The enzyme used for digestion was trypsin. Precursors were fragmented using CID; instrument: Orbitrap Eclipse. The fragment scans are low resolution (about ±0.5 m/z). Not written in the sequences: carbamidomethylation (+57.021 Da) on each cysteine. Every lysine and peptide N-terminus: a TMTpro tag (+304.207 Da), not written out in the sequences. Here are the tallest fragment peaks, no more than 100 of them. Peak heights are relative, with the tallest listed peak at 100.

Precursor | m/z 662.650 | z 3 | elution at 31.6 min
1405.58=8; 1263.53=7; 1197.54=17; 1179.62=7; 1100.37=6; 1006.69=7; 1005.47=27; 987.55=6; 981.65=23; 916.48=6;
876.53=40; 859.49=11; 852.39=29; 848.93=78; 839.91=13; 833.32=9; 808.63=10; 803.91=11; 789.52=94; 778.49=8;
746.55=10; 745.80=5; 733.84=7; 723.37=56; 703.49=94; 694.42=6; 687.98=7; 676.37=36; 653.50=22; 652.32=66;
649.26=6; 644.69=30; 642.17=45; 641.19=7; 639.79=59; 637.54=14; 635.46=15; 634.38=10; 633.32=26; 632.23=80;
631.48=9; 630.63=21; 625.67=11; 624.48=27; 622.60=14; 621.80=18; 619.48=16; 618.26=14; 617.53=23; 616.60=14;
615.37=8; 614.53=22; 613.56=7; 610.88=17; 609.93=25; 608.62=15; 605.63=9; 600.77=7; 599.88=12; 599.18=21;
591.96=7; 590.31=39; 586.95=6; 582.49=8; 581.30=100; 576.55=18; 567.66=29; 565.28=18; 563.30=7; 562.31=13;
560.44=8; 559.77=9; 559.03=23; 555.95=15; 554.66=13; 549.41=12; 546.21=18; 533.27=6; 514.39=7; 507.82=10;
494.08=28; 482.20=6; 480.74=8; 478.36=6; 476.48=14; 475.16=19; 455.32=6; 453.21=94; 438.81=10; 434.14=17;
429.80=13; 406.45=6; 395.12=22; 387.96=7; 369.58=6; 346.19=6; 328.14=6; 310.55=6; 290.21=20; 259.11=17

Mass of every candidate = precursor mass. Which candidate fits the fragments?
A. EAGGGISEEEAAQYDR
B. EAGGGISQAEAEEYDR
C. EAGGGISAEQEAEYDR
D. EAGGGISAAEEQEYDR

A - EAGGGISEEEAAQYDR. Matching b and y ions: 19 for A, 12 for B, 14 for C and 12 for D.

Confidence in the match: very high, 99%
Interpreted peaks: 290.21 y2, 434.14 b1, 453.21 y3, 482.20 y8-H2O++, 555.95 y9++, 559.03 b9-H2O++, 562.31 b3, 581.30 y4, 582.49 y4 iso1, 590.31 y10-H2O++, 599.18 y10++, 619.48 b4, 632.23 b10++, 652.32 y5, 653.50 y5 iso1, 676.37 b5, 694.42 b12-H2O++, 703.49 b12++, 723.37 y6, 789.52 b6, 839.91 b14-H2O++, 848.93 b14++, 852.39 y7, 876.53 b7, 987.55 b8-H2O, 1005.47 b8, 1197.54 y10, 1263.53 b10, 1405.58 b12